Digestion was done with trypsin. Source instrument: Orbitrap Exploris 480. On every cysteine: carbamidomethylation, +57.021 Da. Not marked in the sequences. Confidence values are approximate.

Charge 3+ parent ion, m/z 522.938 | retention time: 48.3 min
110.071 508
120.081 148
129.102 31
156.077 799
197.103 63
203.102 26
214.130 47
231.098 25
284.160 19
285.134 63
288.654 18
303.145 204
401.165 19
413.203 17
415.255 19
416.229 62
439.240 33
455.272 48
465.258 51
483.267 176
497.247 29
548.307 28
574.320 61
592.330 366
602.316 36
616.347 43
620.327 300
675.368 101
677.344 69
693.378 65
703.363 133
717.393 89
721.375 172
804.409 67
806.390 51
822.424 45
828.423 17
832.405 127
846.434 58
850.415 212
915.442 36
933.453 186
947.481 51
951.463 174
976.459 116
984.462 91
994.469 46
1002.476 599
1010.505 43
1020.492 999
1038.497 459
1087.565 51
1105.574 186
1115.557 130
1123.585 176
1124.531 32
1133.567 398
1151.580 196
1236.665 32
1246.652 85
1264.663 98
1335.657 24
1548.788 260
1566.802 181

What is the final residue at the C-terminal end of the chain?
Histidine, symbol H.

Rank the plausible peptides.
GRPATHTETSILFH
Estimated probability: 99%
Other possibilities: nothing close

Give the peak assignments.
110.071 -> imm(H), 120.081 -> imm(F), 156.077 -> y(1), 197.103 -> b(2)-NH3, 203.102 -> int TE-CO, 214.130 -> b(2), 231.098 -> int TE, 285.134 -> y(2)-H2O, 303.145 -> y(2), 415.255 -> int TSIL, 416.229 -> y(3), 455.272 -> a(5), 465.258 -> b(5)-H2O, 483.267 -> b(5), 592.330 -> a(6), 602.316 -> b(6)-H2O, 616.347 -> y(5), 620.327 -> b(6), 677.344 -> y(12)^2, 693.378 -> a(7), 703.363 -> b(7)-H2O, 717.393 -> y(6), 721.375 -> b(7), 822.424 -> a(8), 828.423 -> y(7)-H2O, 832.405 -> b(8)-H2O, 846.434 -> y(7), 850.415 -> b(8), 933.453 -> b(9)-H2O, 947.481 -> y(8), 951.463 -> b(9), 1010.505 -> a(10), 1020.492 -> b(10)-H2O, 1038.497 -> b(10), 1123.585 -> a(11), 1133.567 -> b(11)-H2O, 1151.580 -> b(11), 1236.665 -> a(12), 1246.652 -> b(12)-H2O, 1264.663 -> b(12), 1335.657 -> y(12)-H2O, 1566.802 -> parent